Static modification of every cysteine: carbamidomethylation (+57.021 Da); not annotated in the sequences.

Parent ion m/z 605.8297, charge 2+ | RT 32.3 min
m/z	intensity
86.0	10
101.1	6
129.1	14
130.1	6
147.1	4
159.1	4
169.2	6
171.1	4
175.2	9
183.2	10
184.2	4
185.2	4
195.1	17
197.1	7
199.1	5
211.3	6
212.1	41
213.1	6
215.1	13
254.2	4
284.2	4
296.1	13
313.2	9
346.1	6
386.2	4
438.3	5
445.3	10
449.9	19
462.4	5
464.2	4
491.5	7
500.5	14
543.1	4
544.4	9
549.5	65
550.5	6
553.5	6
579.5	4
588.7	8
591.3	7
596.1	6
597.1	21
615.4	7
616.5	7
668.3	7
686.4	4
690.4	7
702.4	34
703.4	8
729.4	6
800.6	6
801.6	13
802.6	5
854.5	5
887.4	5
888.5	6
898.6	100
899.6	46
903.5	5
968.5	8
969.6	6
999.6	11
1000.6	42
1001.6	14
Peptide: NPTPVSAVVGNR
Confidence: 99%
Molecular formula: C51H87N17O17
Organism: Toxoplasma gondii
Order not fixed by the main ion series: N1-P2, G10-N11
Peak annotations: y1 175.2, b2-NH3 195.1, b2 212.1, b3-NH3 296.1, b3 313.2, y3 346.1, y4 445.3, y9^2+ 449.9, y10^2+ 500.5, y5 544.4, precursor-H2O^2+ 597.1, y6 615.4, y7 702.4, y7 M+1 703.4, y8 801.6, y8 M+1 802.6, y9 898.6, y9 M+1 899.6, y10 999.6

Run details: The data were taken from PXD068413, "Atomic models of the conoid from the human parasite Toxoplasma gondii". The biological source of the sample is Toxoplasma gondii. The protease here was trypsin. The mass spectrometer was Orbitrap Eclipse. MS2 resolution: low (0.5 m/z tolerance).